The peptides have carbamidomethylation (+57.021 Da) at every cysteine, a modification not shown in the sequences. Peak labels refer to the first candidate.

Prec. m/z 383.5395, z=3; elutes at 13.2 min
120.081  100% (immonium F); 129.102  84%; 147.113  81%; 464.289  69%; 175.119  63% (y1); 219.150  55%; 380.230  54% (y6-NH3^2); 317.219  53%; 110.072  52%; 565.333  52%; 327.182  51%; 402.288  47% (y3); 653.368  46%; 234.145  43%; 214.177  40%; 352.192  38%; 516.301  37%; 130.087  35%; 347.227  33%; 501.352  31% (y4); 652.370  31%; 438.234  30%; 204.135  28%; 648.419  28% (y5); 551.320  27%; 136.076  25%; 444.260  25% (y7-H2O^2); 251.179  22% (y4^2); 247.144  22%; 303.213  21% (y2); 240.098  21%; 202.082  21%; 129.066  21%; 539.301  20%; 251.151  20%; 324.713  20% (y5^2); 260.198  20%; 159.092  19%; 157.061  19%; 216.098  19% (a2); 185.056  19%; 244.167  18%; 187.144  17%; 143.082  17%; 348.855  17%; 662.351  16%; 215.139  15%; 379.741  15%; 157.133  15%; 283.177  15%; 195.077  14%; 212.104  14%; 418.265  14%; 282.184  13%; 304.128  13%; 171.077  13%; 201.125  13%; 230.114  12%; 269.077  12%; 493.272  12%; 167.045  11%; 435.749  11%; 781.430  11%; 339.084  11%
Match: NEEQFVVKR
Assignment confidence: almost certain
Elemental formula: C50H81N15O16 | Calculated mass: 1147.5986 Da | Mass error: -1.7 ppm | Matched intensity: 23% | Backbone bonds with an ion: 5 of 8 | Organism: Danio rerio

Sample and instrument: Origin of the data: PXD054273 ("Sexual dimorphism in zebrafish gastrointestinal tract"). Derived from Danio rerio. The sample: material: gastrointestinal tract. The peptides result from digestion with trypsin. The spectra come from Q Exactive HF, and fragmentation was by HCD.